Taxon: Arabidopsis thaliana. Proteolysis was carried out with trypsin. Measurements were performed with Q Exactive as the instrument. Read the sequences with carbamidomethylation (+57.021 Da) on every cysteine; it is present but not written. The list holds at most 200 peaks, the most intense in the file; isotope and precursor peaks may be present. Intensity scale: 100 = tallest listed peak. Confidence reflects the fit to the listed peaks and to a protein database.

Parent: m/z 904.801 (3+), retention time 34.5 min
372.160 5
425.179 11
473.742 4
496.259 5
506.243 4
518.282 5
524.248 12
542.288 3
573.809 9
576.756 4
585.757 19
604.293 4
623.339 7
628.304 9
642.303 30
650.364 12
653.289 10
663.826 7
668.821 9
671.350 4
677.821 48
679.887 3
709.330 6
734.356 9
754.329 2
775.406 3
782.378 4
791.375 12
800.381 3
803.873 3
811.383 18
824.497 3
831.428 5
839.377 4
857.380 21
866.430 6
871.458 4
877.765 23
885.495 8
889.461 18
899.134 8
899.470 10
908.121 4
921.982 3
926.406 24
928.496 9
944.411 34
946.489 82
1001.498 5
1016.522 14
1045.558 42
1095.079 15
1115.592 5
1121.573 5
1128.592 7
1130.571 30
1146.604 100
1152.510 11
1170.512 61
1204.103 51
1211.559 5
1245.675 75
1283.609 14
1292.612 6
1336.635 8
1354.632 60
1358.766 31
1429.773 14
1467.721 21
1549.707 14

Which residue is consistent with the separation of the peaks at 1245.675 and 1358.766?
The difference is 113.091, which corresponds to leucine or isoleucine (L/I), residue mass 113.084.

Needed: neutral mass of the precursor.
The calculation (m/z − 1.00728) × 3 returns 2711.381 Da.

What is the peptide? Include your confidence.
EASHVEGFSPELALVTVGGGKELEEK
Certainty: 99%
Lower-ranked matches: nothing close

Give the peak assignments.
518.282 y4
889.461 y8
946.489 y9
473.742 y9^2
1045.558 y10
1146.604 y11
573.809 y11^2
1245.675 y12
623.339 y12^2
1358.766 y13
679.887 y13^2
1429.773 y14
928.496 y18^2
1095.079 y21^2
425.179 b4
524.248 b5
653.289 b6
857.380 b8
944.411 b9
1170.512 b11
585.757 b11^2
1283.609 b12
642.303 b12^2
1354.632 b13
677.821 b13^2
1467.721 b14
734.356 b14^2
871.458 y8-H2O
1128.592 y11-H2O
506.243 b5-H2O
839.377 b8-H2O
926.406 b9-H2O
1152.510 b11-H2O
576.756 b11-H2O^2
1336.635 b13-H2O
668.821 b13-H2O^2
899.134 parent-NH3^3
899.470 parent-NH3^3 13C